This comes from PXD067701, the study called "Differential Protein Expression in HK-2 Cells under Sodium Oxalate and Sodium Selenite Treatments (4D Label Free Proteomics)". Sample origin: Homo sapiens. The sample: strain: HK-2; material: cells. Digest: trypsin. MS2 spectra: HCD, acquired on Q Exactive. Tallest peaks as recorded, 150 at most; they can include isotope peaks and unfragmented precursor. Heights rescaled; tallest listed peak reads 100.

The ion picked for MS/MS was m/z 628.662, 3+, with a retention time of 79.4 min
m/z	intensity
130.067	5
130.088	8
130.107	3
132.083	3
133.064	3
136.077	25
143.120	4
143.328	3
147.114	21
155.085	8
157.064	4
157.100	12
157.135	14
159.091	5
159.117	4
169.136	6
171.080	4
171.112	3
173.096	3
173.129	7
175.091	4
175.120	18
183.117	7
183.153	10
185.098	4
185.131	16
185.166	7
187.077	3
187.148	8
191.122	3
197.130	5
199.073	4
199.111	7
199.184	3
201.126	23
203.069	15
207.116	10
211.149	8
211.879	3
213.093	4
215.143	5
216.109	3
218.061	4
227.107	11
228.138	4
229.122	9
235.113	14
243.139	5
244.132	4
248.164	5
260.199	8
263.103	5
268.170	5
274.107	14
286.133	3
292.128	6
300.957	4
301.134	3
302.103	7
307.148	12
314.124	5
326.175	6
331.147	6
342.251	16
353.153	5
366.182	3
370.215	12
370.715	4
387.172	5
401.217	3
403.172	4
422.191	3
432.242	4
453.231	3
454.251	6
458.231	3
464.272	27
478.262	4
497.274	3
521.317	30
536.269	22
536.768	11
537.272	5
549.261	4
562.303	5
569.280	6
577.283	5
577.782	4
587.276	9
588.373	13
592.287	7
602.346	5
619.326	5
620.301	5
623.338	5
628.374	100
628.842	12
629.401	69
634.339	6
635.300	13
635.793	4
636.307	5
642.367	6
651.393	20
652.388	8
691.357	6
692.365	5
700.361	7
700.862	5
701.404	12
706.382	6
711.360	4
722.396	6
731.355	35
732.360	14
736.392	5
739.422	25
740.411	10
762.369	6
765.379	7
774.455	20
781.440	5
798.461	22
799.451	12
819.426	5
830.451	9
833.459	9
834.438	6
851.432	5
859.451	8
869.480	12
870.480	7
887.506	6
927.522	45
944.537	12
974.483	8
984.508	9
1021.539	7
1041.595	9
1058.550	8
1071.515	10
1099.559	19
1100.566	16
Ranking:
1) SGEEALIIPPDAVAVDC[Carbamidomethyl]K [0.90]
Explained intensity: 11%; Protein's organism: Homo sapiens; Neutral mass: 1882.964 Da; Order not shown by the fragments: S1-E3, E4-L6, P10-A12, A14-D16
Identified fragments: y1-NH3 = 130.088 | y1 = 147.114 | b3 = 274.107 | y2 = 307.148 | y10++ = 536.269 | y10++ isotope = 536.768 | y10++ 2nd isotope = 537.272 | b6 = 587.276 | y5 = 592.287 | y6 = 691.357 | y6 isotope = 692.365 | b7 = 700.361 | y9 = 974.483 | y10 = 1071.515